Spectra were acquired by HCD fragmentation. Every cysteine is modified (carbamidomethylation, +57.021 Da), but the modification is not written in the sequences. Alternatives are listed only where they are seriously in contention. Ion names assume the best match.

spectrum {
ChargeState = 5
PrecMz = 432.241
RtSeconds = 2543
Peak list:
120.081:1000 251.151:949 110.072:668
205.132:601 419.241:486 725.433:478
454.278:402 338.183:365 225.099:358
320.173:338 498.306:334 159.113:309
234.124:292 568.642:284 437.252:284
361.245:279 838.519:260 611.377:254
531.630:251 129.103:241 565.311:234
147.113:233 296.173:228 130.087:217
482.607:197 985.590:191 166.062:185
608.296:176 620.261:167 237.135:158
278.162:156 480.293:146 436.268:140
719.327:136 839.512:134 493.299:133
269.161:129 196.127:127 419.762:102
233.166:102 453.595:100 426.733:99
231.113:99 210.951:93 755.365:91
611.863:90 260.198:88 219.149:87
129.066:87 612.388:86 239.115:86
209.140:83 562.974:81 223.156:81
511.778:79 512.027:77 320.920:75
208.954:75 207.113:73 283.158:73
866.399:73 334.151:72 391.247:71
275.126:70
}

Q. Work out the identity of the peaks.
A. y(1) +K (147.113); y(2) +L (260.198); y(3) +T (361.245); y(4) +H (498.306); y(6) +NL (725.433); y(7) +L (838.519); y(7)++ (419.762); y(8) +F (985.590); y(8)++ (493.299); y(11)+++ +HHV (453.595); y(12)+++ +S (482.607); y(13)+++ +F (531.630); b(2) +IH (251.151); b(3) +S (338.183); b(4) +V (437.252); b(5) +Q (565.311); b(5)++ (283.158); y(1)-H2O (129.103); y(1)-NH3 (130.087); y(4)-H2O (480.293); b(3)-H2O (320.173); b(4)-H2O (419.241); a(2) (223.156); int(HV-CO) (209.140); int(HS) (225.099); int(HV) (237.135); int(HT) (239.115); int(HH) (275.126); H immonium (110.072); F immonium (120.081)

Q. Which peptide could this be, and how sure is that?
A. IHSVQFSHHVFLNLHTLK (prob. 0.99)

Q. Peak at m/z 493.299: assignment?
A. m/z: 493.299 | Ion: y(8)++ | Description: the last 8 residues (FLNLHTLK), charge 2+

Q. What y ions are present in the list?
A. y1, y2, y3, y4, y6, y7, y8, y11, y12 and y13.

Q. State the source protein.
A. Ubiquitin carboxyl-terminal hydrolase 39 (USP39, Q53GS9), residues 154 to 171.